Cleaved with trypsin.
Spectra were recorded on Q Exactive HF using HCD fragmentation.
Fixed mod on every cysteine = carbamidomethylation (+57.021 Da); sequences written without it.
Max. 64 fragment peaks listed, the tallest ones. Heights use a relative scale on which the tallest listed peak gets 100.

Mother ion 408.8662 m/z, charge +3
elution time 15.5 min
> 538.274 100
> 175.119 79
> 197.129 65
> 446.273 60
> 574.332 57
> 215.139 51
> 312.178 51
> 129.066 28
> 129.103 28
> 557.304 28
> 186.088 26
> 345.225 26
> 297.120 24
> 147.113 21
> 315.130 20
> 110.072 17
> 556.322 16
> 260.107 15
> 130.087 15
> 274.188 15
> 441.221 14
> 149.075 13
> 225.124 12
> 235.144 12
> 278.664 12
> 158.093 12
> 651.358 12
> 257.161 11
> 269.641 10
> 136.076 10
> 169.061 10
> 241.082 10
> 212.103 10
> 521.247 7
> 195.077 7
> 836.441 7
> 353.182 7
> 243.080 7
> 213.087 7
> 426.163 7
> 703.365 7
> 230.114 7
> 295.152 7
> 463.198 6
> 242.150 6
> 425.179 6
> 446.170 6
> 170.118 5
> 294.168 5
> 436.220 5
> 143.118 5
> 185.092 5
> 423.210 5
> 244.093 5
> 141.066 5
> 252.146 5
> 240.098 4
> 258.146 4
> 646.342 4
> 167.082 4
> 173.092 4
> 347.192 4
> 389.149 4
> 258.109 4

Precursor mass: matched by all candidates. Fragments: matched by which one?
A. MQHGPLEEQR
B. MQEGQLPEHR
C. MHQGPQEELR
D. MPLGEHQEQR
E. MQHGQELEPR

Final answer: B, MQEGQLPEHR. How many b and y ions does each candidate match? 2 for A, 10 for B, 1 for C, 1 for D and 2 for E.

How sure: almost certain
Peaks accounted for: 110.072 imm H, 158.093 y1-17, 175.119 y1, 243.080 b2-17, 260.107 b2, 269.641 y4^2, 294.168 y2-18, 295.152 y2-17, 297.120 int(QEG-18), 312.178 y2, 315.130 int(QEG), 389.149 b3, 423.210 y3-18, 441.221 y3, 446.170 b4, 521.247 y4-17, 538.274 y4, 651.358 y5, 836.441 y7